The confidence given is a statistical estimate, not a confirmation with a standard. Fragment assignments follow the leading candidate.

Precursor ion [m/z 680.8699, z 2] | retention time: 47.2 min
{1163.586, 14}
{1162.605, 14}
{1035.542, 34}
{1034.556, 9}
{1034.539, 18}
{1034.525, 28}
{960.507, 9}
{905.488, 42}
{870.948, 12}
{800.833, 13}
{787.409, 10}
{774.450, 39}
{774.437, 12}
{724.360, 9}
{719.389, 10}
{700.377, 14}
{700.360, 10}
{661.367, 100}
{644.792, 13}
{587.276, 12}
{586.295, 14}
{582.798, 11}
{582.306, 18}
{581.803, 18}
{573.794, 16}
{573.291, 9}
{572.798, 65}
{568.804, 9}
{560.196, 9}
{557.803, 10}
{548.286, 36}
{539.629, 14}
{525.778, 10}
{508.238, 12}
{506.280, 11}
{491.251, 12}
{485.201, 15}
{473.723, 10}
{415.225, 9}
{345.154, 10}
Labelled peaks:
ion	m/z
y6	548.29
y11-H2O 2+	572.80
y11-NH3 2+	573.29
y11 2+	581.80
y11 2+ isotope	582.31
b5	587.28
y7	661.37
b6	700.38
y8	774.45
y9	905.49
y10	1034.54
y11	1162.61
Top hit: VVQEMILGMGGVK (very high, 99%)
Share of listed intensity explained: 52% | From protein: glycogen phosphorylase (NEF87_001504, A0ABY6HNY2) | Position in protein: 148-160 | Observed mass: 1359.725 Da | Order not shown by the fragments: G8-K13

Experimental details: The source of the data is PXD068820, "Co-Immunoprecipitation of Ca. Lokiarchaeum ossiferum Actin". The sample under study is from Candidatus Lokiarchaeum ossiferum. The study asks which proteins interact with the archaeal actin homologue (Lokiactin) in the Asgard archaeon Candidatus Lokiarchaeum ossiferum, as part of work on actin-dependent protrusion dynamics and crawling motility. Formaldehyde-crosslinked enrichment cultures were lysed, and Lokiactin complexes were immunoprecipitated with an anti-Lokiactin antibody, with IgG beads as the negative control, in replicate pull-downs. Sample conditions: material: formaldehyde-crosslinked cell lysate; treatment: anti-Lokiactin antibody pull-down; extract: immunoprecipitation, on-bead digest. Digested with trypsin. The instrument used was timsTOF HT.